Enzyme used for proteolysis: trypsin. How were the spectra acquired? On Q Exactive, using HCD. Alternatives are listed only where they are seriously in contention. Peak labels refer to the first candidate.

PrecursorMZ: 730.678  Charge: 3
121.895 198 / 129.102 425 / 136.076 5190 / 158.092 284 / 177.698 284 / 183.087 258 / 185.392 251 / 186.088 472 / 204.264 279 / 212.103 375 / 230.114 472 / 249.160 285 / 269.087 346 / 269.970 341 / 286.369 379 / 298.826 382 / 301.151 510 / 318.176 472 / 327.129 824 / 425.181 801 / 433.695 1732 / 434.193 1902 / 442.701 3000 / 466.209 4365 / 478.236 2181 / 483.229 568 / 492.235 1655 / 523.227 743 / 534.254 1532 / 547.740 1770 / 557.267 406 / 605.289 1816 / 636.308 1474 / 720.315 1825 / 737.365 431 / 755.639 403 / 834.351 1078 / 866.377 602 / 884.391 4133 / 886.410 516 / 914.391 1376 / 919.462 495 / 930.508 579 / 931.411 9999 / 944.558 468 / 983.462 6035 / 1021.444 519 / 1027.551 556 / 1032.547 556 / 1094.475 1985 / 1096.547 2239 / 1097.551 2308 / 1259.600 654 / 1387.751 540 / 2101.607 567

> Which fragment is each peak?
mz,ion
318.18,y3 +NGK
534.25,y5 +SE
605.29,y6 +A
720.32,y7 +D
834.35,y8 +N
931.41,y9 +P
466.21,y9++
1094.48,y10 +Y
547.74,y10++
186.09,b2 +NA
523.23,b5 +AEH
636.31,b6 +I
737.37,b7 +T
884.39,b8 +M[Oxidation]
442.70,b8++
983.46,b9 +V
492.24,b9++
1096.55,b10 +L
1259.60,b11 +Y
129.10,y1-H2O
301.15,y3-NH3
914.39,y9-NH3
866.38,b8-H2O
433.70,b8-H2O++
919.46,b9-CH4SO
483.23,b9-H2O++
1032.55,b10-CH4SO
158.09,a2
212.10,int PN
327.13,int PND
136.08,Y immonium
434.19,b8-H2O++ isotope
1097.55,b10 isotope

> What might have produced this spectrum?
  NAAEHITM[Oxidation]VLYPNDASENGK [99%]